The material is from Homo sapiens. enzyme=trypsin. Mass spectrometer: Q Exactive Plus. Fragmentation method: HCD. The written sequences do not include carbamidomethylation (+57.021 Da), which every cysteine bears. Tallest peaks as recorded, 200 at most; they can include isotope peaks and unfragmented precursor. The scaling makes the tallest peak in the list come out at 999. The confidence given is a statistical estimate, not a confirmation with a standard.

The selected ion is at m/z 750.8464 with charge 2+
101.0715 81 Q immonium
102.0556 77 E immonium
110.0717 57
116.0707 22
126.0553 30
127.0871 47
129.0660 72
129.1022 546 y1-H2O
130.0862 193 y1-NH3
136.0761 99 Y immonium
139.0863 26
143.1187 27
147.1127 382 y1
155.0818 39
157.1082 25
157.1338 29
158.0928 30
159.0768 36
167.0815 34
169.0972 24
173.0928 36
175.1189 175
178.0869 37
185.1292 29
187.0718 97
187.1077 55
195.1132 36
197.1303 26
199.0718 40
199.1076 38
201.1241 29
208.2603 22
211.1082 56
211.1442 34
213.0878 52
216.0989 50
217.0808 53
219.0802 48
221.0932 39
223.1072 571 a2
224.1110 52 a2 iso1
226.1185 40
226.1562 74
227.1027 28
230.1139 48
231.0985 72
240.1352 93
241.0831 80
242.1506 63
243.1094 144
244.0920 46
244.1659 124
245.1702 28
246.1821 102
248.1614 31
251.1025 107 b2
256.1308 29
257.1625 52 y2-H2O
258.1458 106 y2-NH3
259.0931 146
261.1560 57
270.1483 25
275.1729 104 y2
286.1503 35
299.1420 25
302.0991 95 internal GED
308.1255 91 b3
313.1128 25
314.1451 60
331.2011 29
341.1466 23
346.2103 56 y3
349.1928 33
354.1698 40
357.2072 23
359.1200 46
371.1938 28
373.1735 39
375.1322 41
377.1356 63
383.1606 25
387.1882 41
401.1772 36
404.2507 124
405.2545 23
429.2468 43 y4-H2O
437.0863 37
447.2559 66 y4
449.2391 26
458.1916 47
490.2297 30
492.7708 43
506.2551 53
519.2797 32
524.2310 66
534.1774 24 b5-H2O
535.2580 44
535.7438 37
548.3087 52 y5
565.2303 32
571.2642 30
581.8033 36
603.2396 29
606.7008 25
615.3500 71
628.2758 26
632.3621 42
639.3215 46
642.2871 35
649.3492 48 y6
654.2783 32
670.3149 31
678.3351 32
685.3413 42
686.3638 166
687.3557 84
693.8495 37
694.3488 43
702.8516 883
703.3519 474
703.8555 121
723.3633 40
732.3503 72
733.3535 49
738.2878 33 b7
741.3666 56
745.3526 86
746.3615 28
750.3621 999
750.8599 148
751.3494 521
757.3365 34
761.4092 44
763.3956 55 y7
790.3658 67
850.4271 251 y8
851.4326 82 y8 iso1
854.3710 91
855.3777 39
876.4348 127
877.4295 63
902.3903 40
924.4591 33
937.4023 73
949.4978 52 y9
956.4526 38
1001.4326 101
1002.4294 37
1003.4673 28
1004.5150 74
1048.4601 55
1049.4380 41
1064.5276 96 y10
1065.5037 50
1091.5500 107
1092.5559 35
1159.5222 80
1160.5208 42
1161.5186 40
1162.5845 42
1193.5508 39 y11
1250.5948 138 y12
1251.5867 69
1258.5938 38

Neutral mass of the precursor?
1499.678 Da, from (m/z − 1.00728) × 2.

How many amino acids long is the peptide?
A total of 14 residues.

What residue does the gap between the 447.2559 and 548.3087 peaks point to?
The gap amounts to 101.0528; the matching residue is threonine (T) at residue mass 101.0477.

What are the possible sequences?
SYGEDVSNTTTAQK (prob. 99%)

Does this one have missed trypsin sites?
Zero missed sites.

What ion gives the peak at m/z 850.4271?
The peak at m/z 850.4271 is y8: the last 8 residues (SNTTTAQK), charge 1+.

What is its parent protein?
Protein PML (PML, P29590), residues 463 to 476.

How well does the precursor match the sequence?
The error is +2.8 ppm relative to the theoretical m/z of 750.8443.